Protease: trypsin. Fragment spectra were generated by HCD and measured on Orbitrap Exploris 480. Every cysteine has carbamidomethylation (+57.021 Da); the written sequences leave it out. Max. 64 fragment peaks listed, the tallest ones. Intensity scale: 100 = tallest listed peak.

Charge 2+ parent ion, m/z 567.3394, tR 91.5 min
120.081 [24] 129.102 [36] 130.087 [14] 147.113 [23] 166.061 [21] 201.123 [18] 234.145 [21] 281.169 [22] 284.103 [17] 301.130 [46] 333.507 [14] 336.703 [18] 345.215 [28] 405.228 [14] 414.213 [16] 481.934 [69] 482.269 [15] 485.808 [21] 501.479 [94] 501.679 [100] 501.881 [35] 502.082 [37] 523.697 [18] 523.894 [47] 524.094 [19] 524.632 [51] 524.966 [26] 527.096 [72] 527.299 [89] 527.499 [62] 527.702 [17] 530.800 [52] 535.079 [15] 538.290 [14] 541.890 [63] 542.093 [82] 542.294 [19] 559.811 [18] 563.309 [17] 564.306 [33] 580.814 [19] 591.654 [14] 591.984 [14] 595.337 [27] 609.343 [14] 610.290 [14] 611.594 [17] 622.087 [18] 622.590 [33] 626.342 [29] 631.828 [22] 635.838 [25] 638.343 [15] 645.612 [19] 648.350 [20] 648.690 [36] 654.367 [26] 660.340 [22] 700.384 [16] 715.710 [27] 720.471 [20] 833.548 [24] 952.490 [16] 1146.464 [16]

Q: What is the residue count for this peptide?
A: Number of residues: 9.

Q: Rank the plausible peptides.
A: YHLLLFLSK (confidence 99%)

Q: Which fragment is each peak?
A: 120.08 (immonium F) | 129.10 (y1-H2O+) | 130.09 (y1-NH3+) | 147.11 (y1+) | 234.15 (y2+) | 301.13 (b2+) | 414.21 (b3+) | 485.81 (y8++) | 527.30 (b4+) | 720.47 (y6+) | 833.55 (y7+)